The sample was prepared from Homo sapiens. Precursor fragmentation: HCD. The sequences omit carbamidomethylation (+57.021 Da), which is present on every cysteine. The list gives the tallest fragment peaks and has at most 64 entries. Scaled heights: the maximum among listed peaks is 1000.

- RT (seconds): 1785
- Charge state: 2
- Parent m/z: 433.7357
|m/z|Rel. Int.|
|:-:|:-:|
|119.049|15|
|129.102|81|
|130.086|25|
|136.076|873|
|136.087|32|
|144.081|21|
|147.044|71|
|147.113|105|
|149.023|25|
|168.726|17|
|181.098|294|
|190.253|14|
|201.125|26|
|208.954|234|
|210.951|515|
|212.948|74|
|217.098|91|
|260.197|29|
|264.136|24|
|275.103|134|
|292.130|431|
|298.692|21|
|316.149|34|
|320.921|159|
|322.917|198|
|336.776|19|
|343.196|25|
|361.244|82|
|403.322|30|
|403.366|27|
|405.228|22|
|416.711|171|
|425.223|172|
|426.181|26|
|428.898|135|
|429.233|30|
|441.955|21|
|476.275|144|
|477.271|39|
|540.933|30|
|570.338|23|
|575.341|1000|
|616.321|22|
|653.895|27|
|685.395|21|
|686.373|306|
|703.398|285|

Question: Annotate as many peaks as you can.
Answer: 575.341 y5 | 136.076 imm(Y) | 292.130 b2 | 686.373 y6-17 | 703.398 y6 | 425.223 precursor-17^2 | 476.275 y4 | 275.103 b2-17 | 147.113 y1 | 361.244 y3 | 129.102 y1-18 | 316.149 int(VDT) | 429.233 int(VDTL) | 260.197 y2 | 130.086 y1-17 | 343.196 y6-18^2 | 264.136 a2 | 685.395 y6-18

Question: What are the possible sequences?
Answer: YQVDTLK
Chance of being right: 99%

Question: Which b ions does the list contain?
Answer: b2.

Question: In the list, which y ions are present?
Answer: y1, y2, y3, y4, y5 and y6.